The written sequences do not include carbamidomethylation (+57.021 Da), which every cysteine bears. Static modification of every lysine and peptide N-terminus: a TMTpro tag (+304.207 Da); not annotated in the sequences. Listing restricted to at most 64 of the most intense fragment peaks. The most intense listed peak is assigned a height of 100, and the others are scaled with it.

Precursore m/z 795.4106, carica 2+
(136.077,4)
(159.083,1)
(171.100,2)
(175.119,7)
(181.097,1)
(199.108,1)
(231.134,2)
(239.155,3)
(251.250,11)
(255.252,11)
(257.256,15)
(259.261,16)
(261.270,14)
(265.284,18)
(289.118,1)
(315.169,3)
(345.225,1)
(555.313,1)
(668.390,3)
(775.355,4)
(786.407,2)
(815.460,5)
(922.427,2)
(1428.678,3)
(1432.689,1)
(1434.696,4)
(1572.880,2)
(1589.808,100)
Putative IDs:
1. SYLFPTSAEDR - high, 90%
Chemical formula: C65[13C]7H109N15[15N]2O23
Matched intensity: 53%
Annotation:
y1+ 175.119
y7+ 775.355
y8+ 922.427
b2+ 555.313
b3+ 668.390
b4+ 815.460
precursor-H2O++ 786.407
precursor+ 1589.808
imm(Y) 136.077

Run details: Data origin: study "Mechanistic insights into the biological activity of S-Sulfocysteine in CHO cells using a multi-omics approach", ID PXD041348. The sample material stems from Cricetulus griseus. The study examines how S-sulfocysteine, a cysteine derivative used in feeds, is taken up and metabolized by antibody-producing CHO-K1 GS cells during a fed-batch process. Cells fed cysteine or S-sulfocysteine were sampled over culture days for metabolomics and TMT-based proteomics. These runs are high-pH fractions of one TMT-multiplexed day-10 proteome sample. Experimental condition: run type: fraction series; strain: CHO-K1 GS; material: cells; extract: tryptic peptides, high pH reversed-phase fraction; fraction: fraction 2. Enzyme used for proteolysis: trypsin. Instrument = timsTOF Pro.